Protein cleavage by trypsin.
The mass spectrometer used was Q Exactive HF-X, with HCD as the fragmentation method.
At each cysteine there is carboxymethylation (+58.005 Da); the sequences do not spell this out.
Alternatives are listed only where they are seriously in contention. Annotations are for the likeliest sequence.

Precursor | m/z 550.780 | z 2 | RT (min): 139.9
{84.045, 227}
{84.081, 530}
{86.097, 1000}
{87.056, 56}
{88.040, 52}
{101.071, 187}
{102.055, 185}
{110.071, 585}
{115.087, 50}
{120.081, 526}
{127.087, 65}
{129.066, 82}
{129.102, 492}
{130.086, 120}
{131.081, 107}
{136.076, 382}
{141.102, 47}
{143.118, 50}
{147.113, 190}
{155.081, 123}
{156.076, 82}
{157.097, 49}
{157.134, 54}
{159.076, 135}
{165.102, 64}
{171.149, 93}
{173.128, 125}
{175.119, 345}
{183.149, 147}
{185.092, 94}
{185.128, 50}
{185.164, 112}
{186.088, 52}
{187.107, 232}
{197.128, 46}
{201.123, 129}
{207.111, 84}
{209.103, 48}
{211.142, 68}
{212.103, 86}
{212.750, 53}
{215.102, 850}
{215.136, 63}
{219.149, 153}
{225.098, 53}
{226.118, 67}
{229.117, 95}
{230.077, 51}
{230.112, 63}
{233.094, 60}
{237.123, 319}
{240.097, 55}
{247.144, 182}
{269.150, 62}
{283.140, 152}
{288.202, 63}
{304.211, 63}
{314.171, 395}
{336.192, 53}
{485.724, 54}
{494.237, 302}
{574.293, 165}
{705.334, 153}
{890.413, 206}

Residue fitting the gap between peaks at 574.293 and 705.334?
The separation is 131.041, consistent with methionine (M) at residue mass 131.040.

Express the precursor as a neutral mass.
(m/z − 1.00728) × 2 = 1099.545 Da.

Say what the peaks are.
m/z 175.119: y1 +R
m/z 574.293: y5
m/z 705.334: y6 +M
m/z 890.413: y8 +GQ
m/z 494.237: y9++ +P
m/z 211.142: b2 +LP
m/z 485.724: y9-NH3++
m/z 183.149: a2
m/z 283.140: int PGQ
m/z 84.045: immonium Q-NH3
m/z 86.097: immonium L/I
m/z 87.056: immonium N
m/z 88.040: immonium D
m/z 101.071: immonium Q

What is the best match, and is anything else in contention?
LPGQMGNIDR
ID confidence: confident

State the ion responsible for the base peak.
m/z 86.097: immonium L/I, the immonium ion of leucine or isoleucine.

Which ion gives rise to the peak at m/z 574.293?
m/z 574.293: y5, the last 5 residues (GNIDR), charge 1+.

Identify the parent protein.
Large ribosomal subunit protein uL3m (MRPL3, F7IC68, Callithrix jacchus), residues 285 to 294 (not unique: other genes encoding it, 1).

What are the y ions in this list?
y1, y5, y6, y8 and y9.